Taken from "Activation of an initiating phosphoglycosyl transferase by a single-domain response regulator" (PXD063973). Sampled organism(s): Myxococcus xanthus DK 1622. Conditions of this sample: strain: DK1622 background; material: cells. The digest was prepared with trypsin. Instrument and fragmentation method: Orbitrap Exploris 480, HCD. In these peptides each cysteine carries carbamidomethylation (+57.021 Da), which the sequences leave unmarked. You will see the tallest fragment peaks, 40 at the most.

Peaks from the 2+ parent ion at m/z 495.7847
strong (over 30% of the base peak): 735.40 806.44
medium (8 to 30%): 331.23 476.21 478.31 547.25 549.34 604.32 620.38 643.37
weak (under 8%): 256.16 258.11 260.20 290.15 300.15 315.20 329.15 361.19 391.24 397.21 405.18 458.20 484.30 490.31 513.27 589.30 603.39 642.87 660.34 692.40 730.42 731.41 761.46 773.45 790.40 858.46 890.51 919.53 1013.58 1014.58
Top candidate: ALADAAFALK - 99%
Chemical formula: C46H75N11O13
Calculated monoisotopic mass: 989.5546 Da
Matched intensity: 68%
Cleavages seen: 8 of 9
Protein match: Periplasmic chaperone PpiD (MXAN_2644, Q1D910)
Measured neutral mass: 989.555 Da
Peptide ends: one end was not made by the enzyme
Residues whose order the peaks leave open: L9-K10
Fragment annotation:
260.20,y2
331.23,y3
478.31,y4
549.34,y5
620.38,y6
735.40,y7
806.44,y8
919.53,y9
256.16,b3
660.34,b7
258.11,internal ADA
290.15,internal AAF
300.15,internal LAD
329.15,internal ADAA
361.19,internal AAFA
405.18,internal DAAF